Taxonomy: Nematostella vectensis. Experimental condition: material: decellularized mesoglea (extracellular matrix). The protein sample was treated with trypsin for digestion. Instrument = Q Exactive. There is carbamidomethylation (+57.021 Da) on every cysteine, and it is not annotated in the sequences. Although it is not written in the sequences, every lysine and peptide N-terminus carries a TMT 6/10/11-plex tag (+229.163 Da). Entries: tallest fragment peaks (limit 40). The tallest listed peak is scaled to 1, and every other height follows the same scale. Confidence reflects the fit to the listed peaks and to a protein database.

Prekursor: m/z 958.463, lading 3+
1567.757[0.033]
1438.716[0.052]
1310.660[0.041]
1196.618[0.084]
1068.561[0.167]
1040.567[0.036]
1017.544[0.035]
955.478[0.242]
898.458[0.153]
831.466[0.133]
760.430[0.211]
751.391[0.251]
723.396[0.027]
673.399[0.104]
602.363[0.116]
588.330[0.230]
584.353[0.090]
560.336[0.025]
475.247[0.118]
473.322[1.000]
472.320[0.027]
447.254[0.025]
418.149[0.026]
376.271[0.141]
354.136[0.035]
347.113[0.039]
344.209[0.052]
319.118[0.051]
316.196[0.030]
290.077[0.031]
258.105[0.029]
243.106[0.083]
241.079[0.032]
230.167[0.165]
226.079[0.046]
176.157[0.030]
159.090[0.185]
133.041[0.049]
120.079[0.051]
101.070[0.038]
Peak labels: 376.271 -> y1, 473.322 -> y2, 602.363 -> y3, 673.399 -> y4, 760.430 -> y5, 831.466 -> y6, 1017.544 -> y7, 344.209 -> b1, 475.247 -> b2, 588.330 -> b3, 751.391 -> b4, 898.458 -> b5, 955.478 -> b6, 1068.561 -> b7, 1196.618 -> b8, 1310.660 -> b9, 1438.716 -> b10, 1567.757 -> b11, 584.353 -> y3-H2O, 447.254 -> a2, 560.336 -> a3, 723.396 -> a4, 1040.567 -> a7, 243.106 -> QN internal, 258.105 -> QE internal, 290.077 -> EC internal, 319.118 -> CW-CO internal, 347.113 -> CW internal, 418.149 -> CWA internal, 101.070 -> immonium Q, 120.079 -> immonium F, 133.041 -> immonium C(cam), 159.090 -> immonium W, 230.167 -> tag ion
First choice: NMLYFGIQNQEECWASAEPK, 0.99
Modifications: only the fixed ones; Elemental formula: C122[13C]8H195N29[15N]2O38S2; Calculated monoisotopic mass: 2872.3930 Da; Protein's organism: Nematostella vectensis